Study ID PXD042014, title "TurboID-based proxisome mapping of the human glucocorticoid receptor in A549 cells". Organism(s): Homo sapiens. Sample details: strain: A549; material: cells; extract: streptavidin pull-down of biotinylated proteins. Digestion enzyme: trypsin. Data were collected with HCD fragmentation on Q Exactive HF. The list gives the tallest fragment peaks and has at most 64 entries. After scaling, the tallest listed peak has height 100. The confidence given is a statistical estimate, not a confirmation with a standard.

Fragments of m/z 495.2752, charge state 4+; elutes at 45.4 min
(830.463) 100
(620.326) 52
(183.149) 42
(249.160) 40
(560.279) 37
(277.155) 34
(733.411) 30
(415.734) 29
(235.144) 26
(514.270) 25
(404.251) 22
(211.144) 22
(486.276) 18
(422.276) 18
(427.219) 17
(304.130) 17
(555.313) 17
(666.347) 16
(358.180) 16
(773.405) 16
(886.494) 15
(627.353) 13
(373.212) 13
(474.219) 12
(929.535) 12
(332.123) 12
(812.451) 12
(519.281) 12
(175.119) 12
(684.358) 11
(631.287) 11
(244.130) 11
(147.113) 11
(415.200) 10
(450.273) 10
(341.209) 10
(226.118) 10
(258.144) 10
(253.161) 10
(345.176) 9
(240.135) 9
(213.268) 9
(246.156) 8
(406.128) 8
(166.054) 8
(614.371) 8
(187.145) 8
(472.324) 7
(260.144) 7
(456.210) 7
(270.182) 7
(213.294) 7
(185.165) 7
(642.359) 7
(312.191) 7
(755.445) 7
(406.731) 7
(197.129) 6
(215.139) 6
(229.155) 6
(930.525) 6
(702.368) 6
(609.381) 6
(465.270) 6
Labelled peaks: y1 147.113 | y3 404.251 | y4 519.281 | y4++ 260.144 | y5 620.326 | y6 733.411 | y7 830.463 | y7++ 415.734 | y8 929.535 | y8++ 465.270 | b4 486.276 | b7 773.405 | b8 886.494 | y2-H2O 258.144 | y7-H2O 812.451 | y7-H2O++ 406.731 | b4-CH4SO 422.276 | GVI internal 270.182 | PLT internal 312.191 | TDK internal 345.176 | PLTD internal 427.219 | TDKE internal 474.219 | PLTDK internal 555.313 | PLTDKE internal 684.358
Call: M(+15.99)KPLMGVIYVPLTDKEK [0.80]; alternatively MKPLM(+15.99)GVIYVPLTDKEK [0.20]
The fragments leave the site open.
Protein match: Protein-L-isoaspartate(D-aspartate) O-methyltransferase (PCMT1, P22061) | Location: 205-221 | Neutral mass: 1977.072 Da